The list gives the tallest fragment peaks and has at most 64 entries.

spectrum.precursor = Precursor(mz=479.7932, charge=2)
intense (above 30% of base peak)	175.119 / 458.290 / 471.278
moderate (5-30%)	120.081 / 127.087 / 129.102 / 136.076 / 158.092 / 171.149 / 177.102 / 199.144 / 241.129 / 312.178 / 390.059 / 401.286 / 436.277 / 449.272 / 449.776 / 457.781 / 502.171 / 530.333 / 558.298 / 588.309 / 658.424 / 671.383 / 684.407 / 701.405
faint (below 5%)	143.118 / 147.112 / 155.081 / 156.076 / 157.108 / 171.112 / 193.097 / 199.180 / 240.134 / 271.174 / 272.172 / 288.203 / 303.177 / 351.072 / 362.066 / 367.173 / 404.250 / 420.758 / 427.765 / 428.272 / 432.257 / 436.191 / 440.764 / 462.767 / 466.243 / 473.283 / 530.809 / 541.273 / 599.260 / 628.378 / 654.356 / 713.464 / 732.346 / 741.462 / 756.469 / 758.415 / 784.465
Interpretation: TRK[Carbamyl]EIIR
How sure: 80%
Close rivals: [Carbamyl]-TRKEIIR 10%
Protein's organism: Salpingoeca rosetta
Precursor neutral mass: 957.572 Da
Matched peaks, taking the likeliest candidate: 157.108 y1-H2O; 158.092 y1-NH3; 175.119 y1; 241.129 b2-NH3; 271.174 y2-NH3; 288.203 y2; 401.286 y3; 420.758 y6-NH3++; 471.278 precursor-NH3++; 530.333 y4; 541.273 b4-NH3; 558.298 b4; 654.356 b5-NH3; 671.383 b5; 684.407 y5-NH3; 756.469 a6; 784.465 b6

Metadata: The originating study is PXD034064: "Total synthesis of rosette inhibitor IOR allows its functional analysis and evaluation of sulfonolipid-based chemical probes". Proteolysis was carried out with trypsin.